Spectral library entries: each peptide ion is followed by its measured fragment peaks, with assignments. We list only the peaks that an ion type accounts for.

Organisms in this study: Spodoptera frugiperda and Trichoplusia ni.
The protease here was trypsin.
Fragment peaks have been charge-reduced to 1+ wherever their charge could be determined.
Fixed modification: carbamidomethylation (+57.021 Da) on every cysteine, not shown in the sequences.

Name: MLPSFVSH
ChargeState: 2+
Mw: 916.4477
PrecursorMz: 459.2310
mz: [217.137, 673.331, 243.108, 156.077, 489.247, 120.081, 185.092, 332.163, 245.132, 342.177, 225.098]
intensity: [1000, 977, 353, 279, 191, 161, 148, 143, 125, 53, 47]
annotation: ["a2", "y6", "y2", "y1", "y4", "F immonium", "int(PS)", "int(PSF)", "b2", "y3", "y2-H2O"]
Estimated probability: 99%

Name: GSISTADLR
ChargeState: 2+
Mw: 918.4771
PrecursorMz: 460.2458
mz: [662.348, 288.203, 575.315, 175.119, 240.135, 775.435, 474.265, 173.129, 201.124, 271.176, 403.232, 158.092, 145.061, 644.340, 345.177, 183.113, 258.144]
intensity: [1000, 634, 284, 205, 132, 115, 84, 80, 78, 63, 41, 23, 22, 19, 18, 16, 16]
annotation: ["y6", "y2", "y5", "y1", "b3-H2O", "y7", "y4", "int(SI-CO)", "int(SI)", "y2-NH3", "y3", "y1-NH3", "b2", "y6-H2O", "b4", "int(SI-H2O)", "b3"]
Estimated probability: 99%

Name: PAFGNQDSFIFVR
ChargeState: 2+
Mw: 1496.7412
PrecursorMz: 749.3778
mz: [1329.660, 1182.590, 169.097, 141.102, 120.081, 768.443, 883.470, 1125.565, 175.119, 1011.526, 421.257, 994.504, 219.112]
intensity: [1000, 953, 567, 490, 459, 441, 410, 336, 226, 218, 195, 181, 124]
annotation: ["y11", "y10", "b2", "a2", "F immonium", "y6", "y7", "y9", "y1", "y8", "y3", "y8-NH3", "int(AF)"]
Estimated probability: 99%